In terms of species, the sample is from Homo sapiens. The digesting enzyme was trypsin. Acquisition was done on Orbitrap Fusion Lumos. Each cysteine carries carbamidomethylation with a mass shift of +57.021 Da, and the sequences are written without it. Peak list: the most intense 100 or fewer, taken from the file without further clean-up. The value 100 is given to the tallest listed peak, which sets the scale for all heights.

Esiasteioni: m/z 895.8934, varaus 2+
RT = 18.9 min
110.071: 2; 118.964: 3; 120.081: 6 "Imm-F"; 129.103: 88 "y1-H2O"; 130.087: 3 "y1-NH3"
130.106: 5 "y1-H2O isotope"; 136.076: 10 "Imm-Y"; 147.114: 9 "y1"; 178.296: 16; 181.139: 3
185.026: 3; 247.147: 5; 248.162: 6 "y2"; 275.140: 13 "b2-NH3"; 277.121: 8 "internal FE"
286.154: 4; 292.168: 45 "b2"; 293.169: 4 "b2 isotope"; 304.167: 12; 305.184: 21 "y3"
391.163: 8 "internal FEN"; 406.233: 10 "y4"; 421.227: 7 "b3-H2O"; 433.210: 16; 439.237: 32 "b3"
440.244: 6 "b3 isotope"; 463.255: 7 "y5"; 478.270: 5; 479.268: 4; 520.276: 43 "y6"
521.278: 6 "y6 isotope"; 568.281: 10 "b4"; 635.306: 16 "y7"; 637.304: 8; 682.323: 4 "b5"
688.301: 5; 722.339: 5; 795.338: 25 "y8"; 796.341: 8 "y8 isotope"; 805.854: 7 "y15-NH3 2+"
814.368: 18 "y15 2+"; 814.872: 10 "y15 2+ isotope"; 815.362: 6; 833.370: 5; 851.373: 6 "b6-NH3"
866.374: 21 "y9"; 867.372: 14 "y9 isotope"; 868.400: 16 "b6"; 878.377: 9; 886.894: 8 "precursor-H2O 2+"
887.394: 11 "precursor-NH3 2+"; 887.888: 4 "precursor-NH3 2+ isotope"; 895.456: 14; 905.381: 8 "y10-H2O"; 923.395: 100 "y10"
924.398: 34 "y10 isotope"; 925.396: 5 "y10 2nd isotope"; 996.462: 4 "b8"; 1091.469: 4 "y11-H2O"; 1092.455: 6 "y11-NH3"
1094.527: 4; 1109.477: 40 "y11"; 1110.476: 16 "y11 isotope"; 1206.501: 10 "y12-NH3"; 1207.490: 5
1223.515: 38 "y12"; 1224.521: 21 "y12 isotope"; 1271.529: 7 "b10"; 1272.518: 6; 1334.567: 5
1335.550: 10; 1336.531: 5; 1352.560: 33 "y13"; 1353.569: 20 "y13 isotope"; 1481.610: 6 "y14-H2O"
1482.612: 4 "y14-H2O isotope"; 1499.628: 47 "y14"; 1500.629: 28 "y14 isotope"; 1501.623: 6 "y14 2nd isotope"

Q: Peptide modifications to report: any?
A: No, none.

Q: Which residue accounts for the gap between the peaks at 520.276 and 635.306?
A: The separation is 115.030, consistent with aspartate (D) at residue mass 115.027.

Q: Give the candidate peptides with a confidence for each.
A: YKFENWGACDGGTGTK
ID confidence: 99%